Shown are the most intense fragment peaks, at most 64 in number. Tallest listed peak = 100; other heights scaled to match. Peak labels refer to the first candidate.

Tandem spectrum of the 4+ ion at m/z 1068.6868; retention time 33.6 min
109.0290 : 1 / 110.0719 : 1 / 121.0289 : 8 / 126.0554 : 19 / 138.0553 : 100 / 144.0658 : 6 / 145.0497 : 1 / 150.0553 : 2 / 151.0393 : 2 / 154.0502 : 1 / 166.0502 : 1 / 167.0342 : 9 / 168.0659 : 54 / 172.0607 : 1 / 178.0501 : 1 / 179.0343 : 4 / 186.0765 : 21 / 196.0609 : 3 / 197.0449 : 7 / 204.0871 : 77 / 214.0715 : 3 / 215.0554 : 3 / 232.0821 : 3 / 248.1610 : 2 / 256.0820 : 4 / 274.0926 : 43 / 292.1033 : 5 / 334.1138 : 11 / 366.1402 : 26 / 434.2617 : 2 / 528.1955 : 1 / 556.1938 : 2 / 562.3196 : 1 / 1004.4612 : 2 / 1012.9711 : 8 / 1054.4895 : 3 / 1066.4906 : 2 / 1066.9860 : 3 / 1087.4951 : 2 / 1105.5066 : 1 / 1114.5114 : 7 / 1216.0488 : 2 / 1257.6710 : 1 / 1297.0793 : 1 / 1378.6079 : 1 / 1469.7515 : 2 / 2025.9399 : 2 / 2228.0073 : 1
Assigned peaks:
  248.16 y2
  434.26 y4
  562.32 y5
  1257.67 y10
  1469.75 y12
  556.19 b5
  138.06 ox HexNAc fragment
  144.07 ox HexNAc fragment
  168.07 ox HexNAc-2H2O
  186.08 ox HexNAc-H2O
  204.09 ox HexNAc
  274.09 ox NeuAc-H2O
  292.10 ox NeuAc
  366.14 ox HexHexNAc
  528.20 ox Hex2HexNAc
  1012.97 Y0^2
  1114.51 Y1^2
  1216.05 Y2^2
  1297.08 Y3^2
  2228.01 Y1
  110.07 imm. H
Likeliest peptide: N[+2245.7990]GSHC[+57.0215]PDKFC[+57.0215]LFQSVTK picked at isotope +1 90%
Theoretical neutral mass: 4269.7234 Da | Intensity explained: 78% | Species: Equus caballus | Order not fixed by the main ion series: N1-C5, P6-D7, K8-F12, S14-V15, T16-K17

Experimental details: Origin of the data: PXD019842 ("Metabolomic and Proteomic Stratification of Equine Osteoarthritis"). Biological source: Equus caballus. Conditions of this sample: material: synovial fluid; extract: native (no depletion). The digesting enzyme was trypsin. Source instrument: Q Exactive.